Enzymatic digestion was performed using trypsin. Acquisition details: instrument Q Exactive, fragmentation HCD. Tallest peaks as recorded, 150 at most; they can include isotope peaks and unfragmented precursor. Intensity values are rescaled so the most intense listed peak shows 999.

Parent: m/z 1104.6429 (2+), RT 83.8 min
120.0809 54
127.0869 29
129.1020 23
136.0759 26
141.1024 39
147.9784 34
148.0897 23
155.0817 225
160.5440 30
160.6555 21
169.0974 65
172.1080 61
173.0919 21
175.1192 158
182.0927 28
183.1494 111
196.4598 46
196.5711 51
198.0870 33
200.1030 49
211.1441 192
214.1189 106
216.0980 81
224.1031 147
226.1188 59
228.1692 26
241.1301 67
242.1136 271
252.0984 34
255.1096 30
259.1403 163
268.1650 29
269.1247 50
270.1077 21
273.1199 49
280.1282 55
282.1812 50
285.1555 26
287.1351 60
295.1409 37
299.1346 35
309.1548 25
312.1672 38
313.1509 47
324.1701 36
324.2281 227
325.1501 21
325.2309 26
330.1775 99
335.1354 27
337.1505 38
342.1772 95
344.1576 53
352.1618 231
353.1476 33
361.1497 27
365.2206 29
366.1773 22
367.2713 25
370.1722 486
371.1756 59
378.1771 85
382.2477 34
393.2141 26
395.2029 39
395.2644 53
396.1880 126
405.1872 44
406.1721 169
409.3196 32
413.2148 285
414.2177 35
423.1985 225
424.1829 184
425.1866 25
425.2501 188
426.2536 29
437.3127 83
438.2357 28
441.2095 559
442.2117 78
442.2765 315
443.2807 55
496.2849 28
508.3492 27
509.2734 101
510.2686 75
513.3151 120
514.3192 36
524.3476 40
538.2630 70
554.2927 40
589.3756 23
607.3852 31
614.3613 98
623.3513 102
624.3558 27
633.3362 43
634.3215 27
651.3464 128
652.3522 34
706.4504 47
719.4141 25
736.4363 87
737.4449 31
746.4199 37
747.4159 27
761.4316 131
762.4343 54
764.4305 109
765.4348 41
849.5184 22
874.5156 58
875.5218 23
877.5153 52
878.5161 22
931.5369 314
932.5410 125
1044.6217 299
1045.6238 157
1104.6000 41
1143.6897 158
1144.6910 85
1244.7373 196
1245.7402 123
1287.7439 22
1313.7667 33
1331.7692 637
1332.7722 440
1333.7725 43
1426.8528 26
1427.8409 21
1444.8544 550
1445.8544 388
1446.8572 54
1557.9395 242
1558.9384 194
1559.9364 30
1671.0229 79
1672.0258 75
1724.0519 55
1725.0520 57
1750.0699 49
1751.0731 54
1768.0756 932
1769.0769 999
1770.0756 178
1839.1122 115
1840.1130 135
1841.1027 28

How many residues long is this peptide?
Residues: 22.

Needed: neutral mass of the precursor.
From (m/z − 1.00728) × 2 we get 2207.271 Da.

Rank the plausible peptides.
- PGSQAPLLLSTVLGLFTAPGLR | confident

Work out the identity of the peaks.
120.0809 [immonium F]; 127.0869 [a2]; 141.1024 [int. AP-CO]; 155.0817 [b2]; 169.0974 [int. AP]; 172.1080 [int. QA-CO]; 173.0919 [int. TA]; 175.1192 [y1]; 183.1494 [int. PL-CO]; 198.0870 [int. SQ-H2O]; 200.1030 [int. QA]; 211.1441 [int. PL]; 214.1189 [a3]; 216.0980 [int. SQ]; 224.1031 [b3-H2O]; 226.1188 [int. APG]; 242.1136 [b3]; 255.1096 [int. GSQ-H2O]; 268.1650 [int. PGL]; 269.1247 [int. SQA-H2O]; 273.1199 [int. GSQ]; 282.1812 [int. APL]; 287.1351 [int. SQA]; 324.2281 [int. PLL]; 325.2309 [int. PLL 13C]; 342.1772 [a4]; 344.1576 [int. GSQA]; 352.1618 [b4-H2O]; 353.1476 [b4-NH3]; 370.1722 [b4]; 371.1756 [b4 13C]; 395.2644 [int. APLL]; 413.2148 [a5]; 414.2177 [a5 13C]; 423.1985 [b5-H2O]; 424.1829 [b5-NH3]; 425.1866 [b5-NH3 13C]; 425.2501 [y4-NH3]; 426.2536 [y4-NH3 13C]; 437.3127 [int. PLLL]; 441.2095 [b5]; 442.2117 [b5 13C]; 442.2765 [y4]; 443.2807 [y4 13C]; 496.2849 [y5-NH3]; 510.2686 [a6]; 513.3151 [y5]; 514.3192 [y5 13C]; 524.3476 [int. PLLLS]; 538.2630 [b6]; 614.3613 [y6]; 623.3513 [a7]; 624.3558 [a7 13C]; 633.3362 [b7-H2O]; 634.3215 [b7-NH3]; 651.3464 [b7]; 652.3522 [b7 13C]; 736.4363 [a8]; 737.4449 [a8 13C]; 746.4199 [b8-H2O]; 761.4316 [y7]; 762.4343 [y7 13C]; 764.4305 [b8]; 765.4348 [b8 13C]; 849.5184 [a9]; 874.5156 [y8]; 875.5218 [y8 13C]; 877.5153 [b9]; 878.5161 [b9 13C]; 931.5369 [y9]; 932.5410 [y9 13C]; 1044.6217 [y10]; 1045.6238 [y10 13C]; 1143.6897 [y11]; 1144.6910 [y11 13C]; 1244.7373 [y12]; 1245.7402 [y12 13C]; 1313.7667 [y13-H2O]; 1331.7692 [y13]; 1332.7722 [y13 13C]; 1333.7725 [y13 13C2]; 1426.8528 [y14-H2O]; 1444.8544 [y14]; 1445.8544 [y14 13C]; 1446.8572 [y14 13C2]; 1557.9395 [y15]; 1558.9384 [y15 13C]; 1559.9364 [y15 13C2]; 1671.0229 [y16]; 1672.0258 [y16 13C]; 1750.0699 [y17-H2O]; 1751.0731 [y17-H2O 13C]; 1768.0756 [y17]; 1769.0769 [y17 13C]; 1770.0756 [y17 13C2]; 1839.1122 [y18]; 1840.1130 [y18 13C]; 1841.1027 [y18 13C2]